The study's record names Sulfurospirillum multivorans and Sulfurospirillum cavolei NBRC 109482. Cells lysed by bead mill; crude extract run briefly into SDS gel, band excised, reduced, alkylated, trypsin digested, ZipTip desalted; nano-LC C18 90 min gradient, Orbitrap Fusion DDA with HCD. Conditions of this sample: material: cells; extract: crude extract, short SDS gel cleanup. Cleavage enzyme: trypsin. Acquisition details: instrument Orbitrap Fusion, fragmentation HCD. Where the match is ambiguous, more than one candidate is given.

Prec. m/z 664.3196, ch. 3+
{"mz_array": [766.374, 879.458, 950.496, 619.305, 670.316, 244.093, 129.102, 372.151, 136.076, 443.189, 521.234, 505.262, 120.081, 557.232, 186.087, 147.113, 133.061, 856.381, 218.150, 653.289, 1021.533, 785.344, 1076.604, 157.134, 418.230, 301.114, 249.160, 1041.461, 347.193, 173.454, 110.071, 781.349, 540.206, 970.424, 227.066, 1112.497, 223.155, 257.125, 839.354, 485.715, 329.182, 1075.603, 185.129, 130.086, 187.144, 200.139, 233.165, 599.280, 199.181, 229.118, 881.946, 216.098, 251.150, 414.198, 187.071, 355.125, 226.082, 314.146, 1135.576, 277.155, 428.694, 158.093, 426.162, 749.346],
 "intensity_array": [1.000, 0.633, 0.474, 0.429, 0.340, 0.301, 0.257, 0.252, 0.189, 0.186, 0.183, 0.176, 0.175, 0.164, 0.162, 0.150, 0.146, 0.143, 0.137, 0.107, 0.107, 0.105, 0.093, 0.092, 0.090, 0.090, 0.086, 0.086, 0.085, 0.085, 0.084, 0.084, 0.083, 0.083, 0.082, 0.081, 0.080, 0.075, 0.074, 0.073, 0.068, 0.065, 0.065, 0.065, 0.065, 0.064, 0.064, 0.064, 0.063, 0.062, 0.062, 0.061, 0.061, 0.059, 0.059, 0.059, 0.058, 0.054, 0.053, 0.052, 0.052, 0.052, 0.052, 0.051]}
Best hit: DQQANIDANAALFNSAEAK (confident)
Molecular formula: C83H131N25O32
Calculated monoisotopic mass: 1989.9392 Da
Precursor error: -1.1 ppm
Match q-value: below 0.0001
Source protein: Peptidoglycan-associated lipoprotein (pal, A0AA86ALS5)
Residues: 73-91
Organism: Sulfurospirillum multivorans
Peak identities: 120.081 is F immonium; 129.102 is y1-H2O; 130.086 is y1-NH3; 147.113 is y1; 157.134 is AL-CO internal; 158.093 is AN-CO internal; 185.129 is AL internal; 186.087 is AN internal; 187.071 is DA internal; 200.139 is y2-H2O; 216.098 is a2; 218.150 is y2; 226.082 is b2-H2O; 227.066 is b2-NH3; 229.118 is ID internal; 244.093 is b2; 257.125 is QQ internal; 301.114 is DAN internal; 314.146 is QAN internal; 329.182 is y3-H2O; 347.193 is y3; 355.125 is b3-NH3; 372.151 is b3; 414.198 is ANID internal; 418.230 is y4; 426.162 is b4-NH3; 443.189 is b4; 505.262 is y5; 540.206 is b5-NH3; 557.232 is b5; 619.305 is y6; 653.289 is b6-NH3; 670.316 is b6; 749.346 is y7-NH3; 766.374 is y7; 785.344 is b7; 839.354 is b8-NH3; 856.381 is b8; 879.458 is y8; 950.496 is y9; 970.424 is b9; 1021.533 is y10; 1041.461 is b10; 1112.497 is b11; 1135.576 is y11